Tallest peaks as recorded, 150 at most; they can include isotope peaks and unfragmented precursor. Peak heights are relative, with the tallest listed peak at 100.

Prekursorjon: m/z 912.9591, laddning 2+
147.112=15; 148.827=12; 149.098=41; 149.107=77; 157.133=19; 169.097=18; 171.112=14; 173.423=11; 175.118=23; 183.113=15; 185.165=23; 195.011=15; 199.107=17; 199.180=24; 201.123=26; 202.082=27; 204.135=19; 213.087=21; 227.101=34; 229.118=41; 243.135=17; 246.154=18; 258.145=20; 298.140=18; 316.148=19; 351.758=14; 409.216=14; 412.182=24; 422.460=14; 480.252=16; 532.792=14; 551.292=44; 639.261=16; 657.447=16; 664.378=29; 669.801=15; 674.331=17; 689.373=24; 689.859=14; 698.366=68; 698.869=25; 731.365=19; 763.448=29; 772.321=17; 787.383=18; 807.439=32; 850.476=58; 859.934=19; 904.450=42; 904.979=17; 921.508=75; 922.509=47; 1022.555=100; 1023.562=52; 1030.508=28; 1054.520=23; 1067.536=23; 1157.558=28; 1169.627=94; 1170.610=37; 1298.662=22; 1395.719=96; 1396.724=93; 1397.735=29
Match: LDSNPEFTASVIAAYAR (high, 99%)
Mods: none
Chemical formula: C81H125N21O27
Monoisotopic mass: 1823.9054 Da
Error: -0.9 ppm
Intensity explained: 64%
From protein: Meso-diaminopimelate D-dehydrogenase (ABID13_004772, A0A3E2VDT2)
Neutral mass: 1823.904 Da
Order not shown by the fragments: L1-D2
Interpreted peaks: 175.118 (y1), 199.107 (int. PE-CO), 201.123 (a2), 202.082 (int. SN), 227.101 (int. PE), 229.118 (b2), 246.154 (y2), 258.145 (int. ASV), 298.140 (b3-H2O), 316.148 (b3), 409.216 (y3), 412.182 (b4-H2O), 480.252 (y4), 551.292 (y5), 639.261 (b6-NH3), 664.378 (y6), 689.373 (y13-H2O^2+), 689.859 (y13-NH3^2+), 698.366 (y13^2+), 698.869 (y13^2+ 13C), 763.448 (y7), 850.476 (y8), 904.450 (precursor-NH3^2+), 921.508 (y9), 922.509 (y9 13C), 1022.555 (y10), 1023.562 (y10 13C), 1169.627 (y11), 1298.662 (y12), 1395.719 (y13), 1396.724 (y13 13C), 1397.735 (y13 13C2)

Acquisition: Recorded for this sample: material: cell lysate; treatment: vehicle (DMSO); time: 4 h. Protease used: trypsin. Acquisition was done on Orbitrap Fusion.